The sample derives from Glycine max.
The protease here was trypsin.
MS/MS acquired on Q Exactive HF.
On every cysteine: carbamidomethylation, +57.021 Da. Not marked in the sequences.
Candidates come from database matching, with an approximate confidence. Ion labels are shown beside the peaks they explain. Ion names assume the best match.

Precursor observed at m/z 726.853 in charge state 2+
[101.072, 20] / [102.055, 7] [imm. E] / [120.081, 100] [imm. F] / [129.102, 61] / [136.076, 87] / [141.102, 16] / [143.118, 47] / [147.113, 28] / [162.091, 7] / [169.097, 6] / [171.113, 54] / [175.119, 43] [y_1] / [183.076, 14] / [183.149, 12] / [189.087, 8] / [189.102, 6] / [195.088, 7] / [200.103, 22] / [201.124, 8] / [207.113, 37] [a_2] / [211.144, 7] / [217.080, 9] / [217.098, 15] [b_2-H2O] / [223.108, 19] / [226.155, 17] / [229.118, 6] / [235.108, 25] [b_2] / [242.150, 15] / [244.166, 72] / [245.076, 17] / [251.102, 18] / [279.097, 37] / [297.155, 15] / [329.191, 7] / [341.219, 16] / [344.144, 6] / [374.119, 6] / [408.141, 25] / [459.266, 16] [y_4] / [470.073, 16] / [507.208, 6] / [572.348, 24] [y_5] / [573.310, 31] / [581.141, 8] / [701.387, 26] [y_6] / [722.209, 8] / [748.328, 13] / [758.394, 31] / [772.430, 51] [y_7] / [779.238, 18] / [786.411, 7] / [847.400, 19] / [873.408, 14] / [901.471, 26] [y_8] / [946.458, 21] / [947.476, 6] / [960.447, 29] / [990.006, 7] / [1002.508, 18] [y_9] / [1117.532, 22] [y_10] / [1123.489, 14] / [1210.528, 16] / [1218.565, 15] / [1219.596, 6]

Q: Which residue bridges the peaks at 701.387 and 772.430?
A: The gap amounts to 71.043; the matching residue is alanine (A) at residue mass 71.037.

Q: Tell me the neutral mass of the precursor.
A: Neutral mass = 2 × (m/z − 1.00728) = 1451.691 Da.

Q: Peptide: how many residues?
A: Peptide length = 13 residues.

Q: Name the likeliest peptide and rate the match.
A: FSTDTEAELNAVR (0.99)
Probably mixed in: GLASYSDGQPFGPR (2+, m/z 726.35): 171.113: b_2, 242.150: b_3, 329.191: y_3, 573.310: y_5, 758.394: y_7, 960.447: y_9